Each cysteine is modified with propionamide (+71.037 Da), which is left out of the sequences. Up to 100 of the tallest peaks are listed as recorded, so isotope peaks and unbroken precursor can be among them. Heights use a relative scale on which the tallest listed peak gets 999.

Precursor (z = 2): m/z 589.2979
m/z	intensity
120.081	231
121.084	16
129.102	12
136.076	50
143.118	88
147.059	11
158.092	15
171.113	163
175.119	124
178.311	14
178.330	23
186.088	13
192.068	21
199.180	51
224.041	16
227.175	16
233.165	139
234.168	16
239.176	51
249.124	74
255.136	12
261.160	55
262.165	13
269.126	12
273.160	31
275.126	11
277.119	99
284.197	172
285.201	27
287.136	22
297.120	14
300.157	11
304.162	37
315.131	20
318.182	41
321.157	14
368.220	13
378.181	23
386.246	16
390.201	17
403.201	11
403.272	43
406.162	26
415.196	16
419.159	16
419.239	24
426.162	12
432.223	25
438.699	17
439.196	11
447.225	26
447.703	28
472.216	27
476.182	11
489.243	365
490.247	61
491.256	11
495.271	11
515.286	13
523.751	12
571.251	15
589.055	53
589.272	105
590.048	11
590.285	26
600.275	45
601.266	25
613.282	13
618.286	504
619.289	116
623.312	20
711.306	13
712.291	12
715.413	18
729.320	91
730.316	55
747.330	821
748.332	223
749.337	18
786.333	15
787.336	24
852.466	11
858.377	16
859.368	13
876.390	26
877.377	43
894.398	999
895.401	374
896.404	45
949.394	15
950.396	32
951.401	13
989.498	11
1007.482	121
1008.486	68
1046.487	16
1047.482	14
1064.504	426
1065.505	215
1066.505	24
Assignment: LGLFEEGQER (confidence 99%)
PTMs: none | Elemental formula: C51H80N14O18 | Calculated monoisotopic mass: 1176.5775 Da | Intensity explained: 85% | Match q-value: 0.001 | Precursor neutral mass: 1176.581 Da | Specificity: one end was not made by the enzyme | Stretches of unproven order: none
Matched peaks:
894.398 → y7+
747.330 → y6+
618.286 → y5+
1064.504 → y9+
895.401 → y7+ isotope
489.243 → y4+
120.081 → immonium F
748.332 → y6+ isotope
1065.505 → y9+ isotope
284.197 → b3+
171.113 → b2+
233.165 → internal-LF-CO
175.119 → y1+
1007.482 → y8+
619.289 → y5+ isotope
277.119 → internal-FE
729.320 → y6-H2O+
143.118 → a2+
249.124 → internal-FE-CO
1008.486 → y8+ isotope
490.247 → y4+ isotope
261.160 → internal-LF
600.275 → y5-H2O+
896.404 → y7+ 2nd isotope
877.377 → y7-NH3+
318.182 → internal-GLF
304.162 → y2+
447.703 → y7++
472.216 → y4-NH3+
285.201 → b3+ isotope
447.225 → internal-GLFE
876.390 → y7-H2O+
406.162 → internal-FEE
432.223 → y3+
1066.505 → y9+ 2nd isotope
287.136 → y2-NH3+
315.131 → internal-EGQ
749.337 → y6+ 2nd isotope
438.699 → y7-H2O++
390.201 → internal-LFE
1046.487 → y9-H2O+
415.196 → y3-NH3+
121.084 → immonium F isotope
234.168 → internal-LF-CO isotope
158.092 → y1-NH3+
1047.482 → y9-H2O+ isotope
297.120 → internal-EGQ-H2O
186.088 → internal-GQ
262.165 → internal-LF isotope
523.751 → y9-H2O++

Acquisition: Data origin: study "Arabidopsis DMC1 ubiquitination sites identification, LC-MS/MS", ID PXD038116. The digesting enzyme was trypsin. Spectra were acquired on Orbitrap Fusion Lumos.